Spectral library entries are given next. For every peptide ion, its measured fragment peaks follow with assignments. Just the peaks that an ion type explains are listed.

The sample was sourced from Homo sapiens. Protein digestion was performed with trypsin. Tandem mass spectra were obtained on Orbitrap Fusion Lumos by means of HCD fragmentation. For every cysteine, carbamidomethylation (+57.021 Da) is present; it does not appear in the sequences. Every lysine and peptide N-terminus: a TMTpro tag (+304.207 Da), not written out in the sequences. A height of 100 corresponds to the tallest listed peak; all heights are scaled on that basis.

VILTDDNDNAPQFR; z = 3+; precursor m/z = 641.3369
158.092:3 = y1-NH3;
175.119:23 = y1;
217.081:7 = int. TD;
226.118:12 = int. PQ;
230.077:6 = int. DN;
274.153:12 = y4 2+;
305.160:4 = y2-NH3;
305.214:8 = whole tag;
322.187:9 = y2;
332.109:5 = int. TDD;
345.104:4 = int. DDN;
373.187:3 = int. PQF;
376.288:13 = a1;
404.283:61 = b1;
433.219:3 = y3-NH3;
450.246:7 = y3;
460.131:3 = int. DDND;
489.373:4 = a2;
517.367:100 = b2;
530.272:15 = y4-NH3;
547.299:100 = y4;
602.456:4 = a3;
618.336:31 = y5;
630.452:63 = b3;
635.330:2 = parent-H2O 3+;
713.490:4 = b4-H2O;
715.352:5 = y6-NH3;
731.499:15 = b4;
732.379:36 = y6;
830.379:4 = y7-NH3;
846.527:11 = b5;
847.406:19 = y7;
944.422:4 = y8-NH3;
961.449:11 = y8;
961.553:13 = b6;
1059.451:6 = y9-NH3;
1076.475:9 = y9;
1174.476:9 = y10-NH3;
1190.623:5 = b8;
1191.504:8 = y10;
1275.526:6 = y11-NH3;
1292.550:5 = y11
Certainty: almost certain, 99%

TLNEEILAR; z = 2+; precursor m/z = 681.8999
157.108:3 = y1-H2O;
158.093:8 = y1-NH3;
175.119:71 = y1;
229.130:18 = y2-NH3;
246.156:10 = y2;
305.215:8 = whole tag;
342.214:13 = y3-NH3;
359.240:10 = y3;
373.136:4 = int. NEE;
378.268:5 = a1;
406.263:23 = b1;
472.324:49 = y4;
486.220:7 = int. LNEE;
519.347:15 = b2;
601.367:35 = y5;
633.390:17 = b3;
672.895:22 = parent-H2O 2+;
673.388:16 = parent-NH3 2+;
712.397:3 = y6-H2O;
730.409:9 = y6;
762.432:32 = b4;
827.425:9 = y7-NH3;
844.453:15 = y7;
863.480:9 = a5;
874.447:4 = b5-NH3;
891.475:100 = b5;
957.536:33 = y8;
976.563:6 = a6;
986.546:3 = b6-H2O;
1004.558:53 = b6;
1117.642:24 = b7
Certainty: almost certain, 99%

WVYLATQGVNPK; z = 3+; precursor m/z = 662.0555
136.076:13 = immonium Y;
274.690:19 = y2 2+;
287.135:4 = int. TQG;
305.214:16 = whole tag;
451.320:64 = y1;
491.294:14 = b1;
548.373:100 = y2;
590.363:31 = b2;
607.855:38 = y9-NH3 2+;
644.410:4 = y3-H2O;
725.431:5 = a3;
753.425:61 = b3;
818.508:6 = y5;
866.510:28 = b4;
937.546:21 = b5;
1020.587:5 = b6-H2O;
1038.592:6 = b6;
1039.595:6 = b6 isotope
Certainty: almost certain, 99%

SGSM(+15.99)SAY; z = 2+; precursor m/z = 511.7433
136.076:30 = immonium Y;
159.077:6 = int. SA;
182.081:48 = y1;
207.080:1 = int. SM(+15.99)-CO;
217.064:25 = int. SM(+15.99)-H2O;
235.075:5 = int. SM(+15.99);
253.119:13 = y2;
305.215:3 = whole tag;
392.247:14 = b1;
431.258:4 = b2-H2O;
449.269:42 = b2;
508.306:10 = a3;
518.290:90 = b3-H2O;
536.301:100 = b3;
619.338:14 = b4-CH4SO;
665.326:5 = b4-H2O;
683.336:42 = b4;
706.370:16 = b5-CH4SO;
742.373:9 = a5;
752.357:46 = b5-H2O;
770.367:29 = b5;
777.406:7 = b6-CH4SO;
813.410:6 = a6;
823.394:3 = b6-H2O;
841.405:8 = b6
Certainty: almost certain, 99%

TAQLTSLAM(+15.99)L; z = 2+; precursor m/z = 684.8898
215.139:49 = y2-CH4SO;
261.127:28 = y2-H2O;
279.137:56 = y2;
286.176:20 = y3-CH4SO;
305.214:14 = whole tag;
406.262:16 = b1;
477.300:27 = b2;
605.359:100 = b3;
652.894:15 = parent-CH4SO 2+;
718.442:50 = b4;
819.491:45 = b5;
888.512:81 = b6-H2O;
906.523:64 = b6;
1001.591:19 = b7-H2O;
1090.644:15 = b8
Certainty: almost certain, 99%